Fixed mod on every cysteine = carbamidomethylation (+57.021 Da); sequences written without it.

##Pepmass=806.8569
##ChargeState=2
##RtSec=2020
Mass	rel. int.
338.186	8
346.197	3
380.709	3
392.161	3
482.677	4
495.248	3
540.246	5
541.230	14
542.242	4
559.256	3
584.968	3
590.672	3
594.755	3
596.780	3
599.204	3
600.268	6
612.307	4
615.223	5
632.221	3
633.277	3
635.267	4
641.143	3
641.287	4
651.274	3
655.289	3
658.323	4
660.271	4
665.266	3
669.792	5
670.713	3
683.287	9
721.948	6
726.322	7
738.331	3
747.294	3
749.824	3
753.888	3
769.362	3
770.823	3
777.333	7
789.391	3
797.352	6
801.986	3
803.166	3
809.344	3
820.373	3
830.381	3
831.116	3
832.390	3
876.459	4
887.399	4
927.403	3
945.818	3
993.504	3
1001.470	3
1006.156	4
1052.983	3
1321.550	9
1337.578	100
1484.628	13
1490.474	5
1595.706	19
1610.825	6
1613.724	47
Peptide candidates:
1. AGFPEGQEAWSDYR (99%)
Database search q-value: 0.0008
Protein: Susd and RagB outer membrane lipoprotein (SAMN05444388_10227, A0A1M5IBB6)
Location: 445-458
Species: Flavobacterium johnsoniae
Residues the ladder does not order: A1-G2, P4-G6, Q7-E8, S11-D12, Y13-R14
Marked peaks: y2+ 338.186; y4+ 540.246; b6-H2O+ 541.230; b6+ 559.256; y5+ 726.322; y6+ 797.352; b9+ 887.399; y11+ 1337.578; y12+ 1484.628

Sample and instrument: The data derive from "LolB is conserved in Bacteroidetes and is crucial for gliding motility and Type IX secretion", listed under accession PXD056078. The sample originates from Flavobacterium johnsoniae. Proteins were subjected to digestion with trypsin. Mass spectrometer: timsTOF Pro.